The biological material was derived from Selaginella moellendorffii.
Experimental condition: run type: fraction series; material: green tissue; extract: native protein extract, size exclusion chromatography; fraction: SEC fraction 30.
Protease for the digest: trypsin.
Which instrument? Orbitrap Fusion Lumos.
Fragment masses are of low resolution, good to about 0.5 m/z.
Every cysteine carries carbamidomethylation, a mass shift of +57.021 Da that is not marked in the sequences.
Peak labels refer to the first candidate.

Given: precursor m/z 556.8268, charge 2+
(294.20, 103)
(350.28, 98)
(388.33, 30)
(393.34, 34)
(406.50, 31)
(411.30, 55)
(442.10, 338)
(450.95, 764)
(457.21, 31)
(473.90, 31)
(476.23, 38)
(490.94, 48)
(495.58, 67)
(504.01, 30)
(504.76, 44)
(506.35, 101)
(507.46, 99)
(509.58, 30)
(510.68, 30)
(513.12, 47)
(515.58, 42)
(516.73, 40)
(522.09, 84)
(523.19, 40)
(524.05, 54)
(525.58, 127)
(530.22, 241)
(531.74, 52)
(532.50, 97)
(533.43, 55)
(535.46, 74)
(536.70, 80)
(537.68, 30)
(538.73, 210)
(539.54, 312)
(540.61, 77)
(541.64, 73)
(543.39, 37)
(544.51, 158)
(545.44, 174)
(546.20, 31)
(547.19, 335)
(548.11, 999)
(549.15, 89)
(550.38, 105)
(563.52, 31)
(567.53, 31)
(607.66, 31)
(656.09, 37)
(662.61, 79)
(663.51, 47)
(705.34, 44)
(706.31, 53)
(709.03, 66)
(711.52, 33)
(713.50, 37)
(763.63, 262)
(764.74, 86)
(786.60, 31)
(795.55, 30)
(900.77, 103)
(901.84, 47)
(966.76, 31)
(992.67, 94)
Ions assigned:
m/z 548.11: prec-H2O 2+
m/z 450.95: y8 2+
m/z 442.10: y8-H2O 2+
m/z 763.63: y7
m/z 550.38: b5
m/z 900.77: y8
m/z 506.35: y4
m/z 350.28: b3
m/z 532.50: b5-H2O
m/z 764.74: y7 13C
m/z 901.84: y8 13C
m/z 966.76: b9
m/z 563.52: y5
Interpretation: VIHTVGPVYK
Confidence: 99%
Close rivals: -
PTMs: none | Monoisotopic mass: 1111.6390 Da | Precursor mass error: +0.1 ppm | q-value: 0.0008 | Order not shown by the fragments: V1-I2, T4-V5, P7-Y9